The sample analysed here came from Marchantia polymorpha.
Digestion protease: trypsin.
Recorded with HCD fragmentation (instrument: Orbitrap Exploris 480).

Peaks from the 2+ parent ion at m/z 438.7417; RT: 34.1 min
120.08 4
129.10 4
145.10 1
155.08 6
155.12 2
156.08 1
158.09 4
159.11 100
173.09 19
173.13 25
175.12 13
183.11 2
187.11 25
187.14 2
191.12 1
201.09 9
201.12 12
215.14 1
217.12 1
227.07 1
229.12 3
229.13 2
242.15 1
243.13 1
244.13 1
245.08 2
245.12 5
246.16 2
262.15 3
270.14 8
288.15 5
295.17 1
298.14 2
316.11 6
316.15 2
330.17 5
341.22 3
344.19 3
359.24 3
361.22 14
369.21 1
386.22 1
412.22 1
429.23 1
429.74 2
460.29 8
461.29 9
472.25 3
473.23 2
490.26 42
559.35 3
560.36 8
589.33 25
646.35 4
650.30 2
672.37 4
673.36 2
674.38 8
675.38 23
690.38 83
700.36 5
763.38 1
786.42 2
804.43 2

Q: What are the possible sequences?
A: SVTVEVSR
Chance of being right: 99%

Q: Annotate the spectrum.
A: {"158.09": "y1-NH3", "159.11": "a2", "173.13": "internal-VT-CO", "175.12": "y1", "183.11": "internal-VT-H2O", "187.11": "b2", "201.12": "internal-VT", "229.12": "internal-VE", "245.12": "y2-NH3", "262.15": "y2", "270.14": "b3-H2O", "288.15": "b3", "295.17": "y5(2+)", "298.14": "internal-EVS-H2O", "316.15": "internal-EVS", "330.17": "internal-TVE", "344.19": "y3-NH3", "361.22": "y3", "369.21": "b4-H2O", "386.22": "y7-H2O(2+)", "429.23": "internal-VTVE", "429.74": "parent-H2O(2+)", "472.25": "y4-H2O", "473.23": "y4-NH3", "490.26": "y4", "589.33": "y5", "672.37": "y6-H2O", "690.38": "y6"}